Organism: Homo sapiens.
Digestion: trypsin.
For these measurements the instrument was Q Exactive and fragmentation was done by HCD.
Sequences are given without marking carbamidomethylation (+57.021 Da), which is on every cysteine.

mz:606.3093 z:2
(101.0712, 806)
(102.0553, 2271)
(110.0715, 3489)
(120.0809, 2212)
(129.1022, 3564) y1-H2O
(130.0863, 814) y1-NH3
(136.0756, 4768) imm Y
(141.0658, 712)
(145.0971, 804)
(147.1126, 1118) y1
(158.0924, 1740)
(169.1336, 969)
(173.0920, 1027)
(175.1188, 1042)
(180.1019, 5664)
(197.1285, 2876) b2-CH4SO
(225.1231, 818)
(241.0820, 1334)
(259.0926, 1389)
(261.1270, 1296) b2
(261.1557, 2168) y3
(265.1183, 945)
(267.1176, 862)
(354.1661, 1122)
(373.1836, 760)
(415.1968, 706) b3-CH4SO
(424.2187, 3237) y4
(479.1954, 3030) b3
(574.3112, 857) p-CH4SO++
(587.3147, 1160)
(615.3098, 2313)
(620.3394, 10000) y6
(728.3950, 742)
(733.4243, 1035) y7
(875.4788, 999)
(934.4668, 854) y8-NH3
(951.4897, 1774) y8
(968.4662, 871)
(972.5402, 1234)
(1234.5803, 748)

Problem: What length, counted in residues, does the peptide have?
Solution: 10 residues long.

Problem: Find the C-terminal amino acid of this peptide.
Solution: Lysine, i.e. K.

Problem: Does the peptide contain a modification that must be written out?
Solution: Yes, the peptide has oxidation on M2 and dioxidation on W3.

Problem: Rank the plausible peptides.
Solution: LM[Oxidation]W[Dioxidation]IPVYGGK
ID confidence: 90%
Not ruled out: none in contention

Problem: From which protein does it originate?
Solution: Collagen alpha-1(XIV) chain (COL14A1, Q05707), residues 656 to 665.